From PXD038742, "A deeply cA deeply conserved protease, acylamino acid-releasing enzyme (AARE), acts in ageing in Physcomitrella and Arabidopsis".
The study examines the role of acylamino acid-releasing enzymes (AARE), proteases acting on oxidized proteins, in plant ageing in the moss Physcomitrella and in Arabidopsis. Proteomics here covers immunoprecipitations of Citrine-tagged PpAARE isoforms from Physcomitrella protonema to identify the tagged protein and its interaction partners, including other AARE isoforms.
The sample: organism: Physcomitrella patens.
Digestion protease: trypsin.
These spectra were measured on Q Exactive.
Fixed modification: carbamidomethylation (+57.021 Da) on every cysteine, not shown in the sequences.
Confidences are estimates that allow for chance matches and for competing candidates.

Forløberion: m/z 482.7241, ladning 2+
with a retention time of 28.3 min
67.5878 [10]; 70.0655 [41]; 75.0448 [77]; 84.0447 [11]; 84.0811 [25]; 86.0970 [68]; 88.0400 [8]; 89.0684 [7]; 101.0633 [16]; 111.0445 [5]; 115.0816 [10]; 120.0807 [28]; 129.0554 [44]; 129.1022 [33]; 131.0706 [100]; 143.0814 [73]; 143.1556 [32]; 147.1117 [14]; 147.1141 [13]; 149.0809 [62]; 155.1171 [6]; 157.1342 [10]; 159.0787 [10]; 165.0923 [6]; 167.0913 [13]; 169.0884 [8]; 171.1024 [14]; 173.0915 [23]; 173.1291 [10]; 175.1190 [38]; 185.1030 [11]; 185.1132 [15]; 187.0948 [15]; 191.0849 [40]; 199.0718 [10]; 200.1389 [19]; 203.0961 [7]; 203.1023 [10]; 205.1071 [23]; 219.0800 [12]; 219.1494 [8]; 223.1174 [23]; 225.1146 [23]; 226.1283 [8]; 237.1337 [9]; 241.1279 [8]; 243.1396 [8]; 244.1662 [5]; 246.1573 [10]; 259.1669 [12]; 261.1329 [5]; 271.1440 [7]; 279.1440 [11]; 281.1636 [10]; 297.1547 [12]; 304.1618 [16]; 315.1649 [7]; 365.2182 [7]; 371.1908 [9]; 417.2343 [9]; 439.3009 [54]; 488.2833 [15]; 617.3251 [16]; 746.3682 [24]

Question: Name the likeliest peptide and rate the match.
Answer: SMEEAIER, 0.98

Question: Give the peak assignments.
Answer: {"immonium E-H2O": 84.0447, "immonium L/I": 86.0970, "y1+": 175.1190, "a2+": 191.0849, "b2+": 219.0800, "y2+": 304.1618, "y4+": 488.2833, "y5+": 617.3251, "y6+": 746.3682}

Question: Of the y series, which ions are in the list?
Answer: y1, y2, y4, y5 and y6.

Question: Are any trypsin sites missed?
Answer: No.